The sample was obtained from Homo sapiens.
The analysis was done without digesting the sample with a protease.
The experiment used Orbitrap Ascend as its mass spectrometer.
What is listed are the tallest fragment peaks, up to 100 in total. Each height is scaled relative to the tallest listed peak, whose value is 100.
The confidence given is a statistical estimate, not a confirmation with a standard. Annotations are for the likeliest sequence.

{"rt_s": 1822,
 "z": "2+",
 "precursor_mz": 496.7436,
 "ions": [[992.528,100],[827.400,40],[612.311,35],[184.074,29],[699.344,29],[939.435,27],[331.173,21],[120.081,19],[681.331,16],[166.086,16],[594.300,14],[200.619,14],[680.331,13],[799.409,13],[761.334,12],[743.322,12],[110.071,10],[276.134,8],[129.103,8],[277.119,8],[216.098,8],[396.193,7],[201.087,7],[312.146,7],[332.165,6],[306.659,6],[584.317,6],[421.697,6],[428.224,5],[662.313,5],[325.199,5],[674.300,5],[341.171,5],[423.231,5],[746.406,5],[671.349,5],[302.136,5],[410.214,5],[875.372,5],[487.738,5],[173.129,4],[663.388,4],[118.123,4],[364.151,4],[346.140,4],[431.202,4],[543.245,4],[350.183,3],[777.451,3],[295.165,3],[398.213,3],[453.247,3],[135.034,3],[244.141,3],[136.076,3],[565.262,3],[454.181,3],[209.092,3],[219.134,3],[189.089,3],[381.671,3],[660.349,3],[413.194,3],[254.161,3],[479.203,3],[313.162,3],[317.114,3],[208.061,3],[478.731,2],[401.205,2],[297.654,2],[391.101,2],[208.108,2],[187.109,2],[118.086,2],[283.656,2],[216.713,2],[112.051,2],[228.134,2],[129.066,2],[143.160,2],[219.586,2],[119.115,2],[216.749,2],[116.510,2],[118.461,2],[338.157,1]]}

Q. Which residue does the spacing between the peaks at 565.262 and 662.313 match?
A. gap=97.051; residue=proline (P); residue mass=97.053

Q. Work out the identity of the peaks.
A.
166.086	y1 +F
565.262	y5
662.313	y6 +P
244.141	b2 +RS
331.173	b3 +S
428.224	b4 +P
612.311	b6 +PS
306.659	b6^2+
699.344	b7 +S
827.400	b8 +Q
276.134	y2-H2O
277.119	y2-NH3
364.151	y3-NH3
313.162	b3-H2O
410.214	b4-H2O
594.300	b6-H2O
297.654	b6-H2O^2+
681.331	b7-H2O
341.171	b7-H2O^2+
584.317	a6
671.349	a7
799.409	a8
487.738	precursor-H2O^2+
120.081	F immonium

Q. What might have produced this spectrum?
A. RSSPPSSQF
Reliability: almost certain, 99%

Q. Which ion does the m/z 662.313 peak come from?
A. m/z 662.313 is y6: the last 6 residues (PPSSQF), charge 1+.